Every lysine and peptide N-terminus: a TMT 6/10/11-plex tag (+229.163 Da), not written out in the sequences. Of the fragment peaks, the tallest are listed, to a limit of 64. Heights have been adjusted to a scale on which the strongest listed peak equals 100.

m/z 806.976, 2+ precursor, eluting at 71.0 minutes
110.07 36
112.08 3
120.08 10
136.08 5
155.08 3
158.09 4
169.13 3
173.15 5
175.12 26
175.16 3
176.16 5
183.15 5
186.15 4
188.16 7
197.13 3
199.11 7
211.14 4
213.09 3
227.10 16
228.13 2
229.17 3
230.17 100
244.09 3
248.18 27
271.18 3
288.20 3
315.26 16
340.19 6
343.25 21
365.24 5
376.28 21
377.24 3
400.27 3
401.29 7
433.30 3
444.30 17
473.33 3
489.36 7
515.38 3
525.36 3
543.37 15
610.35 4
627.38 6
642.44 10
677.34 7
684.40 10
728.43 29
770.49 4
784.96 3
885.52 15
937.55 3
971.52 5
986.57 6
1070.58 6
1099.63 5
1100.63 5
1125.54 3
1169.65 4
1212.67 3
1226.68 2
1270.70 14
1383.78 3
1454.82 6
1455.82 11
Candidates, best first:
1. ITVVQDTPEILR | 0.99
PTMs: only the fixed ones; Chemical formula: C69[13C]4H126N17[15N]O22; Theoretical neutral mass: 1611.9399 Da; Matched intensity: 56%; Bonds covered: 10 of 11; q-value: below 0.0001; From protein: Nebulin (NEB, F6U1P4); Protein positions: 7342-7353; Order taken from the database: P8-E9
Fragment ions: y1 at 175.12; y2 at 288.20; y3 at 401.29; y5 at 627.38; y6 at 728.43; y8 at 971.52; y9 at 1070.58; y10 at 1169.65; y11 at 1270.70; b1 at 343.25; b2 at 444.30; b3 at 543.37; b4 at 642.44; b5 at 770.49; b6 at 885.52; b7 at 986.57; b9 at 1212.67; y1-NH3 at 158.09; y2-NH3 at 271.18; y5-NH3 at 610.35; b3-H2O at 525.36; a1 at 315.26; a3 at 515.38; int(PEI) at 340.19; tag ion at 230.17

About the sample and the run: Sample: Equus caballus. Sample conditions: strain: Warmblood; material: gluteus medius muscle; mixed groups: myofibrillar myopathy and control horses in one TMT10 set; extract: RIPA buffer protein extract, tryptic peptides. For digestion, trypsin was used. Instrument of acquisition: Q Exactive HF.